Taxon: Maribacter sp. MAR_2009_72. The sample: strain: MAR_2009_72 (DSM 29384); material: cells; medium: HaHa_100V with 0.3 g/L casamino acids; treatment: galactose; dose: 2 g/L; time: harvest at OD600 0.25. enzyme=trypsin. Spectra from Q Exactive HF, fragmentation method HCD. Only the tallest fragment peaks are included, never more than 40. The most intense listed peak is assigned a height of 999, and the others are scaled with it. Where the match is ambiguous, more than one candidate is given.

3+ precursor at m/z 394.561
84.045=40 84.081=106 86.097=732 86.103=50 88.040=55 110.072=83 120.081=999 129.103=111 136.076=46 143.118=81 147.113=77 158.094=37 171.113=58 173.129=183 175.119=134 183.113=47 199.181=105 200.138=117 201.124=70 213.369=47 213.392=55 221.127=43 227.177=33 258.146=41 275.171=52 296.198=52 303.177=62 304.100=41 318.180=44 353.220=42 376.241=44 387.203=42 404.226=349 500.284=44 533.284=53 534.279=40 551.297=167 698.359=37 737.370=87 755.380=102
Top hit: LLSIGFFTQR
Certainty: very strong
Chemical formula: C56H88N14O14
Intensity explained: 77%
Bond coverage: 7 of 9
Neutral mass: 1180.661 Da
Order not fixed by the main ion series: S3-I4
Fragment ions: 175.119 -> y1 | 303.177 -> y2 | 404.226 -> y3 | 551.297 -> y4 | 698.359 -> y5 | 755.380 -> y6 | 227.177 -> b2 | 158.094 -> y1-NH3 | 387.203 -> y3-NH3 | 533.284 -> y4-H2O | 737.370 -> y6-H2O | 296.198 -> b3-H2O | 199.181 -> a2 | 143.118 -> internal IG-CO | 171.113 -> internal IG | 173.129 -> internal LS-CO | 183.113 -> internal LS-H2O | 201.124 -> internal LS | 258.146 -> internal SIG | 318.180 -> internal IGF | 84.045 -> immonium Q-NH3 | 86.097 -> immonium L/I | 120.081 -> immonium F